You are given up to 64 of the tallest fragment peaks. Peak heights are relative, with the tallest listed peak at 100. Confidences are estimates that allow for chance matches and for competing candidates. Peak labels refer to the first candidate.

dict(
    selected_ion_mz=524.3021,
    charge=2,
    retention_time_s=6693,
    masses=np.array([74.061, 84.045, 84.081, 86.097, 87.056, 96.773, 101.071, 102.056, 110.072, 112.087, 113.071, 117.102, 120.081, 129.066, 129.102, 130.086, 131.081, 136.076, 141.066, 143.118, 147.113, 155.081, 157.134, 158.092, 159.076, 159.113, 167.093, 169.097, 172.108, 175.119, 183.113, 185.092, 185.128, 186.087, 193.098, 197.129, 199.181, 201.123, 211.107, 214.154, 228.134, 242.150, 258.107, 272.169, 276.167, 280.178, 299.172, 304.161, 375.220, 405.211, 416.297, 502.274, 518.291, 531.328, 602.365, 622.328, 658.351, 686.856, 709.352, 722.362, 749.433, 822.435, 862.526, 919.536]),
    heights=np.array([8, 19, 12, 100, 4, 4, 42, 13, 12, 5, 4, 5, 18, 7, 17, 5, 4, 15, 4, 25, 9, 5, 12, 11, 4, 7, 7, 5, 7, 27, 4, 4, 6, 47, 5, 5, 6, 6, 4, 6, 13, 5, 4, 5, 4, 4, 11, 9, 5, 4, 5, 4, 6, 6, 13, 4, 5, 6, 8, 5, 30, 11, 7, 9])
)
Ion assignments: y1 (175.119); y3 (416.297); y4 (531.328); y5 (602.365); y6 (749.433); y6 2+ (375.220); y7 (862.526); y8 (919.536); b1 (129.066); b2 (186.087); b3 (299.172); a1 (101.071); a2 (158.092); imm(K-NH3) (84.081); imm(L/I) (86.097); imm(R-NH3) (112.087); imm(F) (120.081)
Suggested sequence: [+57.0215]-AGIFADLKR
Posterior probability: 0.85
PTMs: carbamidomethylation on the N-terminus; Formula: C47H78N14O13; Share of listed intensity explained: 51%; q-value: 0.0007; Residues the ladder does not order: L7-K8

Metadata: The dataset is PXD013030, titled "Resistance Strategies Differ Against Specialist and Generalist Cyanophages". Experimental condition: organism: Synechococcus; treatment: cyanophage infection. Digestion enzyme: trypsin. The fragmentation method was HCD, and the measurements were made on Q Exactive.